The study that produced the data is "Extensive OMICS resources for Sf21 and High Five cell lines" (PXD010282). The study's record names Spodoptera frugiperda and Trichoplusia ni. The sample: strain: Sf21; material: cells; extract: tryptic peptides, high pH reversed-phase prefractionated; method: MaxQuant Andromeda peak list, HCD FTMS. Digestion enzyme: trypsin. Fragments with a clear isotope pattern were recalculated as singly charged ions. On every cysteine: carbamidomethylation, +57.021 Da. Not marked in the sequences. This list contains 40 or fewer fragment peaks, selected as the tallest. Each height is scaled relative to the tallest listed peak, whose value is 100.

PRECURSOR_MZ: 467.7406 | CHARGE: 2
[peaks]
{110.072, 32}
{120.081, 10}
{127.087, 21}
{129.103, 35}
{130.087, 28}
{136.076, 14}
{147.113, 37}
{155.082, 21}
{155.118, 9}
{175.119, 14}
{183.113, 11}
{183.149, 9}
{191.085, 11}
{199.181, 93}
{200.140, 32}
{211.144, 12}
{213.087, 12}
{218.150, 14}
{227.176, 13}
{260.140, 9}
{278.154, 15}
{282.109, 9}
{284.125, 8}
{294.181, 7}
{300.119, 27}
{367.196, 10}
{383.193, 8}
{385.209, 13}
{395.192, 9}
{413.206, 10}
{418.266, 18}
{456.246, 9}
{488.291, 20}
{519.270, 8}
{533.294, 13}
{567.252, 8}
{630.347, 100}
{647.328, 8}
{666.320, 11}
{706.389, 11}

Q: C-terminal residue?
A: Lysine (K)

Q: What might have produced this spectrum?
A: M(+15.99)AEVPLMK (high)

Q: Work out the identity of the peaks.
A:
129.103: y1-H2O
130.087: y1-NH3
147.113: y1
155.082: b2-CH4SO
191.085: a2
260.140: y2-H2O
278.154: y2
284.125: b3-CH4SO
294.181: y5(2+)
383.193: b4-CH4SO
488.291: y4

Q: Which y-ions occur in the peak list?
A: y1, y2, y4 and y5.

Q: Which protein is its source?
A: SFRICE_000767 (SFRICE_000767, A0A2H1V3H6, Spodoptera frugiperda), residues 119 to 126; the same sequence is also encoded elsewhere (other genes: 1).

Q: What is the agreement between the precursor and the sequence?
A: The deviation from the calculated m/z of 467.7405 is +0.3 ppm.

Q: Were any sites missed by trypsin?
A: Count: 0.